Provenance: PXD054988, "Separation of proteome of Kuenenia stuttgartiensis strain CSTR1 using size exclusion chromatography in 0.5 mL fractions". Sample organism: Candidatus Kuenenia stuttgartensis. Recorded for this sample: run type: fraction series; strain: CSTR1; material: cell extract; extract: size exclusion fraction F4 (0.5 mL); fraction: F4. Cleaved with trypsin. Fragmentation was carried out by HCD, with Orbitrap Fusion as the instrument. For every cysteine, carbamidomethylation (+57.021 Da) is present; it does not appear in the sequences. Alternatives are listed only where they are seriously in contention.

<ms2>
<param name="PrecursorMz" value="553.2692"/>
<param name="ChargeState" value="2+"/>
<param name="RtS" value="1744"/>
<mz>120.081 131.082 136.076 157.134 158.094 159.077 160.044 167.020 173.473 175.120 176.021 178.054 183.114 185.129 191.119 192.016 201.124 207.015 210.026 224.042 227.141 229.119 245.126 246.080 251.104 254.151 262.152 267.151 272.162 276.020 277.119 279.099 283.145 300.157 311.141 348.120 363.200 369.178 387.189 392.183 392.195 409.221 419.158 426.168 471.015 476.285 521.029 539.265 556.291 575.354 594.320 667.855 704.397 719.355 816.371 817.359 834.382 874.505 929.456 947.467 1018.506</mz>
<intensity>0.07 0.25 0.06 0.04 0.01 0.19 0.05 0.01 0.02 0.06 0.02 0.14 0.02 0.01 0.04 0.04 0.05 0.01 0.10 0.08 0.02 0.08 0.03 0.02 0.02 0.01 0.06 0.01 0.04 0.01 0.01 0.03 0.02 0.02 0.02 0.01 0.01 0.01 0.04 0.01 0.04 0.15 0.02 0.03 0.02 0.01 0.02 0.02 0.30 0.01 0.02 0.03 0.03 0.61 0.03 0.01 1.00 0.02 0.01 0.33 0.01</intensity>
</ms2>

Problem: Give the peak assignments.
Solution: [(175.120, "y1 +R"), (262.152, "y2 +S"), (409.221, "y3 +F"), (556.291, "y4 +F"), (719.355, "y5 +Y"), (834.382, "y6 +D"), (947.467, "y7 +I"), (1018.506, "y8 +A"), (159.077, "b2 +SA"), (272.162, "b3 +I"), (387.189, "b4 +D"), (158.094, "y1-NH3"), (245.126, "y2-NH3"), (392.195, "y3-NH3"), (539.265, "y4-NH3"), (816.371, "y6-H2O"), (817.359, "y6-NH3"), (929.456, "y7-H2O"), (254.151, "b3-H2O"), (369.178, "b4-H2O"), (131.082, "a2"), (157.134, "internal AI-CO"), (185.129, "internal AI"), (201.124, "internal ID-CO"), (229.119, "internal ID"), (251.104, "internal DY-CO"), (279.099, "internal DY"), (283.145, "internal YF-CO"), (300.157, "internal AID"), (311.141, "internal YF"), (392.183, "internal IDY"), (426.168, "internal DYF"), (120.081, "immonium F"), (136.076, "immonium Y")]

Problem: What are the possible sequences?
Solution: SAIDYFFSR
Conf.: very high
Alternatives: nothing close

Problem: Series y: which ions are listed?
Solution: y1, y2, y3, y4, y5, y6, y7 and y8.

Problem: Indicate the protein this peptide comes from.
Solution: DNA-directed RNA polymerase subunit beta (rpoB, Q1Q128, Kuenenia stuttgartiensis), residues 432 to 440.